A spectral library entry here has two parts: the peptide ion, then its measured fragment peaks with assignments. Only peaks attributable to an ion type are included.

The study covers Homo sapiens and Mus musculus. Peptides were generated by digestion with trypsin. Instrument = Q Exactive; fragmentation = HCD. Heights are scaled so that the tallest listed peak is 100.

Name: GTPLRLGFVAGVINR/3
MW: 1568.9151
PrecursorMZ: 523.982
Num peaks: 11
120.081 62 immonium F
131.082 22 a2+
159.076 18 b2+
175.119 33 y1+
402.247 29 y3+
501.320 9 y4+
558.337 61 y5+
629.373 57 y6+
684.421 27 int. PLRLGF
706.431 100 y13++
842.492 9 b8+
Chance of being right: 99%

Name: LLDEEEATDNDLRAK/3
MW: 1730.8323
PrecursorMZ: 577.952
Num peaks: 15
129.102 86 y1-H2O+
130.087 26 y1-NH3+
147.113 42 y1+
199.181 100 a2+
227.175 24 b2+
374.119 24 int. DEE
487.336 24 y4+
493.252 28 y9-H2O++
716.411 22 y6+
753.342 53 y13++
809.883 25 y14++
831.430 25 y7+
932.481 50 y8+
1003.516 39 y9+
1132.556 19 y10+
Chance of being right: 99%